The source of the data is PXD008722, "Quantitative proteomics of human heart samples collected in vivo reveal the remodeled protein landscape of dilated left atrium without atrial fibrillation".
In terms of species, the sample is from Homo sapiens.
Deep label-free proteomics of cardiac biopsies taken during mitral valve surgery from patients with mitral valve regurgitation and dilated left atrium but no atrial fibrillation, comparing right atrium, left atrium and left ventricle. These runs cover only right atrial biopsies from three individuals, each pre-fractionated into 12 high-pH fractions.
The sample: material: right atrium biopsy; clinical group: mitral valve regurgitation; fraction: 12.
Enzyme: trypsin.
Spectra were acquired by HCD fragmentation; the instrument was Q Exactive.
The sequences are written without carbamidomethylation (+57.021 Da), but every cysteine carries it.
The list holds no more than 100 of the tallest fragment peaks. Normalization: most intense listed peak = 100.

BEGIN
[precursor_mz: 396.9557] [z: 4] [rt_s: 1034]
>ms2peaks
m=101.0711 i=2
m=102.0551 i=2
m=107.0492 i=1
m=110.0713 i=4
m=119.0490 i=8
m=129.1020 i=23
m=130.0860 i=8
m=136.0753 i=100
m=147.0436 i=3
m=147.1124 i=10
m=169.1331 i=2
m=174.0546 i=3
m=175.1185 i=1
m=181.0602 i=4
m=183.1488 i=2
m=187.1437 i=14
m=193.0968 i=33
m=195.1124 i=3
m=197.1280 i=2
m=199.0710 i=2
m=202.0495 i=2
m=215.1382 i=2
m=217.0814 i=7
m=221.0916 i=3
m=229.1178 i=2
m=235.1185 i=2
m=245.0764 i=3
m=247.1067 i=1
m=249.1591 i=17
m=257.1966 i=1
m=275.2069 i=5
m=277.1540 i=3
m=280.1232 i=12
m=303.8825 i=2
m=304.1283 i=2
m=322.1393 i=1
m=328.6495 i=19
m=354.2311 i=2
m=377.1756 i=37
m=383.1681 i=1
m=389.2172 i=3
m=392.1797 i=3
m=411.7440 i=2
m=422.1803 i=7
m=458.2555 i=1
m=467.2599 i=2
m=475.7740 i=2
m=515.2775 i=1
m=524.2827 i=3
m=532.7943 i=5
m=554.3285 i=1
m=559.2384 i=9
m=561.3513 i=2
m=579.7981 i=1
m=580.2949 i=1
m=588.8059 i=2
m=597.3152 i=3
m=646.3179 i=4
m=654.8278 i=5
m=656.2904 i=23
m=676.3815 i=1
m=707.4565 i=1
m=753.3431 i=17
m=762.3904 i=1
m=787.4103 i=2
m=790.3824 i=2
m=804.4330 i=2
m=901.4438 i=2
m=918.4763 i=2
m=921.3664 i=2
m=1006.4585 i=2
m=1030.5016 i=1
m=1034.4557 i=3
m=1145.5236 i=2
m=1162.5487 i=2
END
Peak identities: {"y1": 147.1124, "y2": 275.2069, "y5": 707.4565, "y5^2": 354.2311, "y6^2": 411.7440, "y7^2": 475.7740, "y8^2": 532.7943, "y9^2": 597.3152, "y10^2": 654.8278, "b2": 277.1540, "b3": 392.1797, "b8": 1034.4557, "y1-H2O": 129.1020, "y1-NH3": 130.0860, "y2-H2O": 257.1966, "y7-NH3^2": 467.2599, "y8-NH3^2": 524.2827, "y9-NH3^2": 588.8059, "y10-NH3^2": 646.3179, "a2": 249.1591, "a8": 1006.4585, "internal RYIK": 561.3513, "imm(Q)": 101.0711, "imm(E)": 102.0551, "imm(Y)": 136.0753}
Best hit: YIDENQDRYIKK (prob. 99%)
Modified residues: none | Molecular formula: C70H109N19O23 | Monoisotopic mass: 1583.7944 Da | Mass error: -0.4 ppm | Intensity explained: 45% | Cleavages seen: 9 of 11 | Protein match: Cytosolic non-specific dipeptidase (CNDP2, Q96KP4) | Neutral mass: 1583.794 Da
Probably mixed in: GYTLPPHCSR (3+, m/z 396.53): y1 175.1185, b2 221.0916, b3 322.1393, y3 422.1803, y4 559.2384, y5 656.2904, y6 753.3431